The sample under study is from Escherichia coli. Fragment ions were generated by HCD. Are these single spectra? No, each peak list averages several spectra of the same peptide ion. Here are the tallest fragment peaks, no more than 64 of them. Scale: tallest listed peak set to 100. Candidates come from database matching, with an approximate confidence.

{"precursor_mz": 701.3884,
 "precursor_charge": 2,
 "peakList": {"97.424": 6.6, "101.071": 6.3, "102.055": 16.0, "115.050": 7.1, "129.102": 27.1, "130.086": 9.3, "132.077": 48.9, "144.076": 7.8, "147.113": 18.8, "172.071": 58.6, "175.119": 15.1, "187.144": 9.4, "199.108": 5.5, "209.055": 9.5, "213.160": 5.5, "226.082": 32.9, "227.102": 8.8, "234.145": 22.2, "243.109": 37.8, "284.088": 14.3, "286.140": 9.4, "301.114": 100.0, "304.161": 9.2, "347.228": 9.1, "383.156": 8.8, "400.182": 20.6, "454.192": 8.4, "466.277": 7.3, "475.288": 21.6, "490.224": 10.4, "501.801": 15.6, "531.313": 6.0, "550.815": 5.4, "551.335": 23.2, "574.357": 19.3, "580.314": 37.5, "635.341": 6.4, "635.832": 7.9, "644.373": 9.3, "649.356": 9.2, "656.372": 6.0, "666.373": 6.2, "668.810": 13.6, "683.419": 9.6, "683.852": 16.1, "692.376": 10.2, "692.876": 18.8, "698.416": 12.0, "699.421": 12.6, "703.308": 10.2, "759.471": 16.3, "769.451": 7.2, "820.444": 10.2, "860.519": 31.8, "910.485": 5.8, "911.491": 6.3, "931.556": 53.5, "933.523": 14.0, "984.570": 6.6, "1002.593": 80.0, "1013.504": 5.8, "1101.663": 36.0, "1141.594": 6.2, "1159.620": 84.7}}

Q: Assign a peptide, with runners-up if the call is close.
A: NGEVAATKVGALSKG 98%

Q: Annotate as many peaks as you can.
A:
b3: 301.114
y11: 1002.593
b2: 172.071
y10: 931.556
y12: 1101.663
y9: 860.519
y12 2+: 551.335
y5: 475.288
b4: 400.182
p-NH3 2+: 692.876
y8: 759.471
imm E: 102.055
y11 2+: 501.801
b3-NH3: 284.088
p-H2O 2+: 692.376
internal GEV: 286.140
b4-NH3: 383.156
b5-NH3: 454.192
a2: 144.076
y10 2+: 466.277

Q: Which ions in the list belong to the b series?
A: b2, b3 and b4.

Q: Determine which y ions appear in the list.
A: y5, y8, y9, y10, y11 and y12.

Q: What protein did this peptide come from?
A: Thioredoxin 1 (trxA, P0AA25), residues 84 to 98.

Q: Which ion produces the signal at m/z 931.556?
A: The peak at m/z 931.556 is assigned to y10, which represents the last 10 residues (ATKVGALSKG), charge 1+.